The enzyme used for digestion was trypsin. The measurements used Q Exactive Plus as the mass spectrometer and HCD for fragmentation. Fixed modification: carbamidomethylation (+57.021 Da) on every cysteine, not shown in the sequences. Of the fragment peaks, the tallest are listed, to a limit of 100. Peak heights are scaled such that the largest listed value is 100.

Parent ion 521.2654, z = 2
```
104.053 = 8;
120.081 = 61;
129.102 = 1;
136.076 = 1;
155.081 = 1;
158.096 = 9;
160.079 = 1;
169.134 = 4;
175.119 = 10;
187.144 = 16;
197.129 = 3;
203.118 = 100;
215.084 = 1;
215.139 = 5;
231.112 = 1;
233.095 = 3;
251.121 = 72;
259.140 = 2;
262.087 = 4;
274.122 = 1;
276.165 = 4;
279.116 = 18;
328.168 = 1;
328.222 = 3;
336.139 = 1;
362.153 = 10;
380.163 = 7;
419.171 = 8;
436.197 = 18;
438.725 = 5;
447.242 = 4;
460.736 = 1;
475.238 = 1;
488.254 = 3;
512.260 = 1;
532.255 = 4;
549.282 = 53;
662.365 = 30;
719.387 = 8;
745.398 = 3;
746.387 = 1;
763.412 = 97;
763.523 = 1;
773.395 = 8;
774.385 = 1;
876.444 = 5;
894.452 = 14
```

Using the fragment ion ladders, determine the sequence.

Precursor m/z 521.2654, charge 2+, neutral mass 1040.516 Da.

y ions, from the C-terminus, starting at water plus a proton (19.018):
y1 175.119: +156.101 = R
y2 276.165: +101.046 = T
y3 436.197: +160.032 = C(+57.02)
y4 549.282: +113.085 = L/I
y5 662.365: +113.083 = L/I
y6 763.412: +101.047 = T
y7 894.452: +131.040 = M
Gap from the last y ion to MH+: 147.07 = F

Beginning at a proton (1.007), read the b ions from the N-terminus:
b2 279.116: +278.109 = a gap that fits D + Y, or F + M (order open)
b3 380.163: +101.047 = T

FMTILCTR is the matched peptide, and its calculated mass is 1040.515 Da. Telling L from I takes more than these masses.

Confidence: firm
Peak annotations: 104.053 immonium M, 120.081 immonium F, 175.119 y1, 187.144 internal-TI-CO, 197.129 internal-TI-H2O, 215.084 internal-MT-H2O, 215.139 internal-TI, 233.095 internal-MT, 251.121 a2, 259.140 y2-NH3, 262.087 internal-CT, 274.122 internal-LC, 276.165 y2, 279.116 b2, 328.222 internal-TIL, 362.153 b3-H2O, 380.163 b3, 419.171 y3-NH3, 436.197 y3, 438.725 y7-H2O²⁺, 475.238 b4-H2O, 488.254 internal-TILC, 512.260 parent-H2O²⁺, 532.255 y4-NH3, 549.282 y4, 662.365 y5, 745.398 y6-H2O, 746.387 y6-NH3, 763.412 y6, 876.444 y7-H2O, 894.452 y7